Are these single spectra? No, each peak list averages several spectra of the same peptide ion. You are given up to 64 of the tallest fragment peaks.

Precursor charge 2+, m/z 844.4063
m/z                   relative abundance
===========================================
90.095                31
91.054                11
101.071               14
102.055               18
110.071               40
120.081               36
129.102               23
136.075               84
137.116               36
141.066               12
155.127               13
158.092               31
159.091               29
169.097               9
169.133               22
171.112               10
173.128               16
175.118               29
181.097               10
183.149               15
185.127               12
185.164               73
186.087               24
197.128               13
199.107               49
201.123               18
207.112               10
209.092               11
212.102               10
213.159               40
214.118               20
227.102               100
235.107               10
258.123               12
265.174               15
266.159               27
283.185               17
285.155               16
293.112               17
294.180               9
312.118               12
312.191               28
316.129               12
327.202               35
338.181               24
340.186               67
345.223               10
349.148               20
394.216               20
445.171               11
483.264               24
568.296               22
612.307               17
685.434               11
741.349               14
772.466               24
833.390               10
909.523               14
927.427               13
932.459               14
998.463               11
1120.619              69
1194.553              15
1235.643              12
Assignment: IVNAYEAWEEAEQK[+8.0142], 99%
Molecular formula: C69[13C]6H110N16[15N]2O26
Explained intensity: 36%
Cleavages seen: 9 of 13
Species: Escherichia coli
Residues the ladder does not order: I1-V2, A4-E6, A11-E12
Ions assigned: 101.07 is imm. Q | 102.06 is imm. E | 136.08 is imm. Y | 137.12 is y1-H2O | 155.13 is y1 | 159.09 is imm. W | 185.16 is a2 | 213.16 is b2 | 265.17 is y2-H2O | 266.16 is y2-NH3 | 283.19 is y2 | 285.16 is int(VNA) | 327.20 is b3 | 349.15 is int(NAY) | 394.22 is y3-H2O | 445.17 is int(WEE) | 483.26 is y4 | 612.31 is y5 | 741.35 is y6 | 927.43 is y7 | 998.46 is y8

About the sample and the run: Sample: Escherichia coli. Peptides were fragmented with HCD.